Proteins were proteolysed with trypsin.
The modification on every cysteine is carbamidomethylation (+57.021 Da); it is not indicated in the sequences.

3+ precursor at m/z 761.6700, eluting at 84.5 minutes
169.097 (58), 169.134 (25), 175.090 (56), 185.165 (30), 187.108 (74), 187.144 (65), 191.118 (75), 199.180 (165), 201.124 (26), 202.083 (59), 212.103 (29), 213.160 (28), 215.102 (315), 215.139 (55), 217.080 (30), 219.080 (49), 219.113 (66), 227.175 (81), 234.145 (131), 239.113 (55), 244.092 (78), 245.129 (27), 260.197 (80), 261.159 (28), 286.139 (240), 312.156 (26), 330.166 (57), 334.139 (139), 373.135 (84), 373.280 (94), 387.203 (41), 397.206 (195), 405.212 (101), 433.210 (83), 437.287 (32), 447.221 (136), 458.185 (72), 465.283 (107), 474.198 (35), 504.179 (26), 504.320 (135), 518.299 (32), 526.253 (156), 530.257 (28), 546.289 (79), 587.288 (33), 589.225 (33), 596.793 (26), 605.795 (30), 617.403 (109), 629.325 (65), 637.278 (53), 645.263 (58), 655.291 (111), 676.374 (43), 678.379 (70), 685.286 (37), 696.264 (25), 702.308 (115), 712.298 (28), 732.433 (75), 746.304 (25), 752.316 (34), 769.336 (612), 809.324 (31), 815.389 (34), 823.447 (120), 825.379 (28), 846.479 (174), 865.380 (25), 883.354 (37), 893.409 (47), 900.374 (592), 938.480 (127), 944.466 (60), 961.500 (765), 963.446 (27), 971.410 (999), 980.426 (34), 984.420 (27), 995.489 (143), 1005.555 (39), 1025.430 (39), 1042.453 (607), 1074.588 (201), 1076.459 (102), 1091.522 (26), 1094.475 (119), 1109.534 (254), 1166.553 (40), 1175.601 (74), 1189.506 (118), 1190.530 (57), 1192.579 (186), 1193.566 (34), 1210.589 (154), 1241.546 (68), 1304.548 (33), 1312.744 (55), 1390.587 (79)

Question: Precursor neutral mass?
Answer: From (m/z − 1.00728) × 3 we get 2281.988 Da.

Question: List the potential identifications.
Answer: VN(deam)AFLTDMSNFAAMNEEYSK
How sure: confident

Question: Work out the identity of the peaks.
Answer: a2 (187.108); int. LT-CO (187.144); int. AF-CO (191.118); int. SN (202.083); b2 (215.102); int. LT (215.139); int. TD (217.080); int. MS (219.080); int. AF (219.113); y2 (234.145); int. NE (244.092); int. FL (261.159); b3 (286.139); int. LTD-H2O (312.156); int. LTD (330.166); int. N(deam)AF (334.139); int. NEE (373.135); y3 (397.206); a4 (405.212); b4 (433.210); int. N(deam)AFL (447.221); a5 (518.299); y4 (526.253); b5 (546.289); b6-H2O (629.325); y5-H2O (637.278); y5 (655.291); y6-NH3 (752.316); y6 (769.336); y7-NH3 (883.354); b8 (893.409); y7 (900.374); y8 (971.410); b9 (980.426); y9-NH3 (1025.430); y9 (1042.453); b10-H2O (1076.459); b10 (1094.475); y10 (1189.506); b11 (1241.546); y12 (1390.587)

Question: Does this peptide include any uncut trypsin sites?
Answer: Count: 0.